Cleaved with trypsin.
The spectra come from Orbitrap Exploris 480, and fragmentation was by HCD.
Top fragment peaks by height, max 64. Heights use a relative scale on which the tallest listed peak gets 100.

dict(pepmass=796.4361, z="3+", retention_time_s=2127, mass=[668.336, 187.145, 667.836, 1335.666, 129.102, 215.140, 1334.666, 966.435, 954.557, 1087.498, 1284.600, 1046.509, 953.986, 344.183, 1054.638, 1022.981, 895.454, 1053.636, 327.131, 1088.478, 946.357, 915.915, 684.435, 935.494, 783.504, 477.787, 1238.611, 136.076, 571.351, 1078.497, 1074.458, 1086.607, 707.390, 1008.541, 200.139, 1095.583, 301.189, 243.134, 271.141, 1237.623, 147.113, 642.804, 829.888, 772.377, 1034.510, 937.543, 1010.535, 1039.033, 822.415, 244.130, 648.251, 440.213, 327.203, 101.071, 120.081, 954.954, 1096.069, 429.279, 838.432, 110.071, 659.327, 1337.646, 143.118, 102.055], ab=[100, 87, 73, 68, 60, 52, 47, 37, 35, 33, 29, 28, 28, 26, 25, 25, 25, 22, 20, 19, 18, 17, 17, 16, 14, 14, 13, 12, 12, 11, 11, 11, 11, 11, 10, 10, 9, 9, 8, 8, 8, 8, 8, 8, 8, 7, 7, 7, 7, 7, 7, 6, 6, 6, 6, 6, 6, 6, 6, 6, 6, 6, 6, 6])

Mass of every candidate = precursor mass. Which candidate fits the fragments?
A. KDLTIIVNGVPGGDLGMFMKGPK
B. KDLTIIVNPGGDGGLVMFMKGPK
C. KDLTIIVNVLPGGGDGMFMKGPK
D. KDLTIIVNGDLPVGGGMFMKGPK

(A)
Counting the matched b and y ions gives 17 for A, 9 for B, 10 for C and 12 for D.

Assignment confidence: high
Fragment matches:
120.08  immonium F
129.10  y1-H2O
147.11  y1
244.13  b2
271.14  int(VNG)
301.19  y3
327.13  int(PGGD)
327.20  int(IVN)
429.28  y4
440.21  int(PGGDL)
477.79  b9 2+
571.35  b5
659.33  y13-NH3 2+
667.84  y13 2+
668.34  y13 2+ iso1
684.44  b6
707.39  y6
783.50  b7
838.43  y7
895.45  y8
937.54  b9-NH3
954.56  b9
1008.54  y9
1053.64  b10
1054.64  b10 iso1
1237.62  y12
1334.67  y13
1335.67  y13 iso1